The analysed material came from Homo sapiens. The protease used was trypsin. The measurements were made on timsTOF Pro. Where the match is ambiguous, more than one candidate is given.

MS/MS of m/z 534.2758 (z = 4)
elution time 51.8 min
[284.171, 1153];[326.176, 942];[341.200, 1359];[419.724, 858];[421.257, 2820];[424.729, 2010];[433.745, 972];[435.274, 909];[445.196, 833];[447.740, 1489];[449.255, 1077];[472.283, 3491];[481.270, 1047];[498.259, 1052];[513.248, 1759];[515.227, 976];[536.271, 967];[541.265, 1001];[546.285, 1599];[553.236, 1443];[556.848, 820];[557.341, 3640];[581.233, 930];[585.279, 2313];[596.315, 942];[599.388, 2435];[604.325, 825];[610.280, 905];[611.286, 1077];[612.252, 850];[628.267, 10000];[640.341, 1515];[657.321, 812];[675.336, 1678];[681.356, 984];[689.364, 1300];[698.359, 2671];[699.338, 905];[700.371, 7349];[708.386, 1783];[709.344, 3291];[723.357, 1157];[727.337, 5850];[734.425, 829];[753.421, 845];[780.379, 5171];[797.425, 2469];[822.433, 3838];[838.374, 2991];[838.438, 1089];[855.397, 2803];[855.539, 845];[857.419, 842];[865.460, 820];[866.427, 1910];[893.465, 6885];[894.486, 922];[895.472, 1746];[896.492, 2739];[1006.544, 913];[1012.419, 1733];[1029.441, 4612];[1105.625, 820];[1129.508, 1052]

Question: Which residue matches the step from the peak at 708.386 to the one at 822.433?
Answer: Gap: 114.047 | Match: asparagine (N) | Residue mass: 114.043

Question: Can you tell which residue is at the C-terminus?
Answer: K = lysine.

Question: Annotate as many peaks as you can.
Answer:
y2 +HK	284.171
y4 +ND	513.248
y5 +D	628.267
y6 +V	727.337
y7 +Q	855.397
y8 +C(+71.04)	1029.441
y8^2+	515.227
y14^2+	857.419
b4	421.257
b6 +LC(+71.04)	708.386
b7 +N	822.433
b8 +A	893.465
b9 +L	1006.544
b10 +V	1105.625
b11^2+ +C(+71.04)	640.341
y7-NH3	838.374
y8-NH3	1012.419

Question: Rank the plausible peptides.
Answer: IAVHLC(+71.04)NALVC(+71.04)QVDNDHK, near certain

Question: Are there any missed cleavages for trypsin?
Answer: There are none.

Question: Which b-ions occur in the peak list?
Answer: b4, b6, b7, b8, b9, b10 and b11.

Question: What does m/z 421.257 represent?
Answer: The peak at m/z 421.257 belongs to b4, i.e. the first 4 residues (IAVH), charge 1+.

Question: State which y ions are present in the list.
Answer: y2, y4, y5, y6, y7, y8 and y14.